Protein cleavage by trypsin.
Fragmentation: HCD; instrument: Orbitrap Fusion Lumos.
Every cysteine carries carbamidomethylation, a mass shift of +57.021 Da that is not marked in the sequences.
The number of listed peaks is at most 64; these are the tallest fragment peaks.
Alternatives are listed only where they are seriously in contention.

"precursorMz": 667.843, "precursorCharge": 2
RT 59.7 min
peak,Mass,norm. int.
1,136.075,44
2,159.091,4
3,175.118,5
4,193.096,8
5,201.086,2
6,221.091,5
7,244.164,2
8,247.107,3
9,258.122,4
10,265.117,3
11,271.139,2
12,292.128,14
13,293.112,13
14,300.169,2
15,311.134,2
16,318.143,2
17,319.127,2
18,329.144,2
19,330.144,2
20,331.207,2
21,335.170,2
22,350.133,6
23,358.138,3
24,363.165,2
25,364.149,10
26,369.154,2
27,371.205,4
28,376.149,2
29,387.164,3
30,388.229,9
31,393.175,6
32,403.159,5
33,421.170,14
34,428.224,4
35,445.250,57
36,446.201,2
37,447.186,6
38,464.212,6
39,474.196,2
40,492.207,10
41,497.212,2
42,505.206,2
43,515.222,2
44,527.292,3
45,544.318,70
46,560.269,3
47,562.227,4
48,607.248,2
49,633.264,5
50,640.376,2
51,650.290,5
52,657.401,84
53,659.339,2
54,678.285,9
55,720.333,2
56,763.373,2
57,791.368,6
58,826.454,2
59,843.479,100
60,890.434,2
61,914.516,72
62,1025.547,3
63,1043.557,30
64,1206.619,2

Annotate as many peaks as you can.
- 136.075: imm(Y)
- 159.091: imm(W)
- 175.118: y1
- 193.096: int. GY-CO
- 201.086: int. EA
- 221.091: int. GY
- 258.122: int. AW
- 265.117: int. YE-CO
- 271.139: int. VGGG
- 292.128: b3
- 293.112: int. YE
- 300.169: int. WL
- 331.207: y3
- 350.133: int. GYE
- 364.149: int. YEA
- 369.154: int. EAW-H2O
- 371.205: y4-NH3
- 387.164: int. EAW
- 388.229: y4
- 393.175: a4
- 403.159: b4-H2O
- 421.170: b4
- 428.224: y5-NH3
- 445.250: y5
- 464.212: a5
- 474.196: b5-H2O
- 492.207: b5
- 527.292: y6-NH3
- 544.318: y6
- 640.376: y7-NH3
- 650.290: a6
- 657.401: y7
- 678.285: b6
- 763.373: a7
- 791.368: b7
- 826.454: y8-NH3
- 843.479: y8
- 890.434: b8
- 914.516: y9
- 1025.547: y10-H2O
- 1043.557: y10
- 1206.619: y11

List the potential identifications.
AGYEAWLVGGGVR
Certainty: 99%

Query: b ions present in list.
b3, b4, b5, b6, b7 and b8.

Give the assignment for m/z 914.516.
Identity of m/z 914.516: y9 - the last 9 residues (AWLVGGGVR), charge 1+.

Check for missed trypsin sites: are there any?
Zero missed sites.